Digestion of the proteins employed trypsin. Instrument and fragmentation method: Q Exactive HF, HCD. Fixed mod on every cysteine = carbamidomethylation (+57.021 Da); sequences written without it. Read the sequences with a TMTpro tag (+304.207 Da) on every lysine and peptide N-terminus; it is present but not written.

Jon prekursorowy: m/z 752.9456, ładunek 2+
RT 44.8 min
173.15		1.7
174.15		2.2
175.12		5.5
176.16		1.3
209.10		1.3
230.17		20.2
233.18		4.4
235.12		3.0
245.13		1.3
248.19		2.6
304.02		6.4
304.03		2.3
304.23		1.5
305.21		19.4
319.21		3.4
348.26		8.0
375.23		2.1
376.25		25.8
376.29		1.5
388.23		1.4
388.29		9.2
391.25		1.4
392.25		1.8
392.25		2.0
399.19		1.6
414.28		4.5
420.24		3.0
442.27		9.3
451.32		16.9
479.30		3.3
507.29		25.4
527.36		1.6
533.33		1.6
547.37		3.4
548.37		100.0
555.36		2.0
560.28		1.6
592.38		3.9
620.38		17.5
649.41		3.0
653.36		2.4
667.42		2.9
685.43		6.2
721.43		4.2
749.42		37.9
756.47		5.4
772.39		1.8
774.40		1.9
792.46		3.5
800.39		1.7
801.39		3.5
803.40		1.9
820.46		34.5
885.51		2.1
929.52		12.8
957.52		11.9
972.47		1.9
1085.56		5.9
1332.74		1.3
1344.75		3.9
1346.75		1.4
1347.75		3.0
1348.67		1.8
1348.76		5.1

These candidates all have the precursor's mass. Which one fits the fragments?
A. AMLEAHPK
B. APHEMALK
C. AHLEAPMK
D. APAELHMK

Answer: A (AMLEAHPK).

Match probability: 0.99
Assigned peaks: 209.10 [internal-AH], 235.12 [internal-HP], 245.13 [internal-ML], 305.21 [intact tag], 348.26 [a1], 376.25 [b1], 451.32 [y1], 479.30 [a2], 507.29 [b2], 548.37 [y2], 592.38 [a3], 620.38 [b3], 667.42 [y3-H2O], 685.43 [y3], 721.43 [a4], 749.42 [b4], 756.47 [y4], 792.46 [a5], 820.46 [b5], 885.51 [y5], 929.52 [a6], 957.52 [b6]